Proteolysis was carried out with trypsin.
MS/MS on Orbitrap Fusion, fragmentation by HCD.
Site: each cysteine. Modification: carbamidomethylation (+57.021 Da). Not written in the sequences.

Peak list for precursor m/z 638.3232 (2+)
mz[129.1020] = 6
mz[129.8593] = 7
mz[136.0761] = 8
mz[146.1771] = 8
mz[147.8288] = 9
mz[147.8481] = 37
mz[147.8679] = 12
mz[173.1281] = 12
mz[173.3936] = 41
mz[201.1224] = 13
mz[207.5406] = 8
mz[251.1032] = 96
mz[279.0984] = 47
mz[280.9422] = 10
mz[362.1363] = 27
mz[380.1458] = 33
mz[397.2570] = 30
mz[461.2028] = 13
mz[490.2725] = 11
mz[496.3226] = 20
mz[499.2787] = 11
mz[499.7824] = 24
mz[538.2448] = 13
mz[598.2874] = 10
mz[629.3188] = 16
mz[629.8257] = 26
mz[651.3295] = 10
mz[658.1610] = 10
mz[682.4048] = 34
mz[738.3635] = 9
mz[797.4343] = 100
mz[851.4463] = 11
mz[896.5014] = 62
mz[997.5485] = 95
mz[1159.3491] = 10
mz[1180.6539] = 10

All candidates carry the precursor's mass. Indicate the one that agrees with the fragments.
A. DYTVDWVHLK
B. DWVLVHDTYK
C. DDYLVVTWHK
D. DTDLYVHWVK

The answer is DYTVDWVHLK, option A.

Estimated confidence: 0.99
Peak annotations: 129.1020 (y1-18) | 136.0761 (imm. Y) | 173.1281 (internal TV-28) | 201.1224 (internal TV) | 251.1032 (a2) | 279.0984 (b2) | 362.1363 (b3-18) | 380.1458 (b3) | 397.2570 (y3) | 461.2028 (b4-18) | 490.2725 (y8-18(2+)) | 496.3226 (y4) | 499.2787 (y8(2+)) | 538.2448 (internal DWVH) | 629.3188 (precursor-18(2+)) | 682.4048 (y5) | 797.4343 (y6) | 896.5014 (y7) | 997.5485 (y8)